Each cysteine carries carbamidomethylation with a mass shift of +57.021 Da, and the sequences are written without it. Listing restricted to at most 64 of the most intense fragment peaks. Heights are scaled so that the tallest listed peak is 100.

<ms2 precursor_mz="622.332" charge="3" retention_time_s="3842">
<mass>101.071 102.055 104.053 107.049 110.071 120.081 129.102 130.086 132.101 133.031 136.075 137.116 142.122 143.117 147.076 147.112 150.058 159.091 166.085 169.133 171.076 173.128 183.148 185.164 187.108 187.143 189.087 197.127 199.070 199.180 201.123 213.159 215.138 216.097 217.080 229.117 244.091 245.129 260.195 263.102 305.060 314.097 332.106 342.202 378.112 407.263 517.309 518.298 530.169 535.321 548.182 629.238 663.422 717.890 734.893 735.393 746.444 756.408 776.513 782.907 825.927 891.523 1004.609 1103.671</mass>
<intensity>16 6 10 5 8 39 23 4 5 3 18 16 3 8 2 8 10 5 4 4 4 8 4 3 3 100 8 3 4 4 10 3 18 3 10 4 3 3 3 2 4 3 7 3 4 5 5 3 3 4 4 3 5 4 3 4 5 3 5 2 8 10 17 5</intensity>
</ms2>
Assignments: y1 +K at 147.112; y2 +L at 260.195; y3 +F at 407.263; y4 +Q at 535.321; y7 +DLK at 891.523; y8 +L at 1004.609; y9 +V at 1103.671; y12(2+) +DDT at 717.890; y14(2+) +SE at 825.927; b2 +TL at 215.138; y1-H2O at 129.102; y1-NH3 at 130.086; y4-H2O at 517.309; y4-NH3 at 518.298; b2-H2O at 197.127; a2 at 187.143; internal-LS-CO at 173.128; internal-VL-CO at 185.164; internal-SE-CO at 189.087; internal-SE-H2O at 199.070; internal-LS at 201.123; internal-VL at 213.159; internal-SE at 217.080; internal-LD at 229.117; internal-SED-H2O at 314.097; internal-SED at 332.106; internal-LDL at 342.202; immonium Q at 101.071; immonium E at 102.055; immonium F at 120.081
Best hit: TLSEDDTVLDLKQFLK (0.99)
Mods: none
Calculated mass: 1863.9830 Da
Intensity explained: 67%
Bonds covered: 9 of 15
Species: Homo sapiens
Order not shown by the fragments: T1-L2, S3-E4, D5-T7, D10-K12

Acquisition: The sample originates from Homo sapiens. Precursors were fragmented using HCD.